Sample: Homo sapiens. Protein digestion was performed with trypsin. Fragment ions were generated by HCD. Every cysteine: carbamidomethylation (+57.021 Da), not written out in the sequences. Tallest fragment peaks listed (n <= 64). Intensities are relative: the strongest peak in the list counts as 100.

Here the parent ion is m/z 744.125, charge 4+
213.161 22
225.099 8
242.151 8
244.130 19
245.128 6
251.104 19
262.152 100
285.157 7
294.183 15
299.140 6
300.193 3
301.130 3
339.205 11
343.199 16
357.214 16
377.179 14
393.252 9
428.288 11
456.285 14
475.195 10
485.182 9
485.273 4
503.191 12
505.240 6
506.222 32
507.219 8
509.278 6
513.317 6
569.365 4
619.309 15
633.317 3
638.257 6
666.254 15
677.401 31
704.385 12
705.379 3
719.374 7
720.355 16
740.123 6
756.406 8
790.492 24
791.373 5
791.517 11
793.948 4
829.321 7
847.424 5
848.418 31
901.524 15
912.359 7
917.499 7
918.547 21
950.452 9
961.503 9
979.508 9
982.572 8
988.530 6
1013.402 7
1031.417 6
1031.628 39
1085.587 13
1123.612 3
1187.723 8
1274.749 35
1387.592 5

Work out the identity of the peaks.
{"242.151": "int. LGA", "245.128": "y2-NH3", "251.104": "a2", "262.152": "y2", "343.199": "int. TIQ", "357.214": "int. DKI", "377.179": "y3", "475.195": "a4", "485.182": "b4-H2O", "503.191": "b4", "506.222": "y4", "513.317": "int. LRDK", "619.309": "y5", "638.257": "a5", "666.254": "b5", "720.355": "y6", "793.948": "y14++", "829.321": "b6", "848.418": "y8", "912.359": "b7-H2O", "950.452": "b15++", "961.503": "y9", "1013.402": "b8-H2O", "1031.417": "b8", "1387.592": "b11"}

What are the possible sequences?
* DYSHYYTTIQDLRDKILGATIEN[Deamidated]SR 0.99

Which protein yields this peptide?
Keratin, type I cytoskeletal 19 (KRT19, P08727), residues 126 to 150.